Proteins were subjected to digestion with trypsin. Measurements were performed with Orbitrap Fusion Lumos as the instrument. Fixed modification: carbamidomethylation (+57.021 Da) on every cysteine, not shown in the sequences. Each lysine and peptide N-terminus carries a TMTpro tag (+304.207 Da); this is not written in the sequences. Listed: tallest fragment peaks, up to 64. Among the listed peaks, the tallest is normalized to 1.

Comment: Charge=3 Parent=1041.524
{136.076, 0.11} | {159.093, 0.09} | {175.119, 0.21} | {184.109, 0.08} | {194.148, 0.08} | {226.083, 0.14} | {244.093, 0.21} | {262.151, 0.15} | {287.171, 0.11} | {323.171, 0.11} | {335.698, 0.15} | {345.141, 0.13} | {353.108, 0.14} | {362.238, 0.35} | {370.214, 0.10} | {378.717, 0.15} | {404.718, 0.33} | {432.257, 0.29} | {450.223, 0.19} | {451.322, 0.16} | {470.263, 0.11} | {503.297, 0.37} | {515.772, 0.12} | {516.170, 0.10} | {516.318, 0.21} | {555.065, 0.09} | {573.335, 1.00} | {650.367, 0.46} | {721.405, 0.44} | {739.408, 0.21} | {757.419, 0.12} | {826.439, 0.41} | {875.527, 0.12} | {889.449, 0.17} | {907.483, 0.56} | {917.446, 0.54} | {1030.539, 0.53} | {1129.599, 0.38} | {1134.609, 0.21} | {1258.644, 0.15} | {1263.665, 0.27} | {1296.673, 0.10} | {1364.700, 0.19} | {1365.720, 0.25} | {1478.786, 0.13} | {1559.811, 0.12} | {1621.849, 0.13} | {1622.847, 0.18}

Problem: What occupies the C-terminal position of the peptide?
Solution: Arginine, R.

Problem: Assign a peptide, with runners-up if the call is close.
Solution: GPGGPSCLVENEGSLTENIWAFAGLSR, 99%

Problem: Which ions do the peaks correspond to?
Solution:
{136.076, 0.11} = unassigned | {159.093, 0.09} = immonium W | {175.119, 0.21} = y1 | {184.109, 0.08} = unassigned | {194.148, 0.08} = unassigned | {226.083, 0.14} = int(EN-H2O) | {244.093, 0.21} = int(EN) | {262.151, 0.15} = y2 | {287.171, 0.11} = unassigned | {323.171, 0.11} = unassigned | {335.698, 0.15} = unassigned | {345.141, 0.13} = int(TEN) | {353.108, 0.14} = unassigned | {362.238, 0.35} = b1 | {370.214, 0.10} = unassigned | {378.717, 0.15} = unassigned | {404.718, 0.33} = unassigned | {432.257, 0.29} = y4 | {450.223, 0.19} = unassigned | {451.322, 0.16} = unassigned | {470.263, 0.11} = unassigned | {503.297, 0.37} = y5 | {515.772, 0.12} = unassigned | {516.170, 0.10} = unassigned | {516.318, 0.21} = b3 | {555.065, 0.09} = unassigned | {573.335, 1.00} = b4 | {650.367, 0.46} = y6 | {721.405, 0.44} = y7 | {739.408, 0.21} = y13^2 | {757.419, 0.12} = b6 | {826.439, 0.41} = unassigned | {875.527, 0.12} = unassigned | {889.449, 0.17} = unassigned | {907.483, 0.56} = y8 | {917.446, 0.54} = b7 | {1030.539, 0.53} = b8 | {1129.599, 0.38} = b9 | {1134.609, 0.21} = y10 | {1258.644, 0.15} = b10 | {1263.665, 0.27} = y11 | {1296.673, 0.10} = unassigned | {1364.700, 0.19} = y12 | {1365.720, 0.25} = unassigned | {1478.786, 0.13} = unassigned | {1559.811, 0.12} = unassigned | {1621.849, 0.13} = y15 | {1622.847, 0.18} = y15 isotope

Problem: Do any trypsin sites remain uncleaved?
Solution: None.

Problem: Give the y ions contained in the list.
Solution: y1, y2, y4, y5, y6, y7, y8, y10, y11, y12, y13 and y15.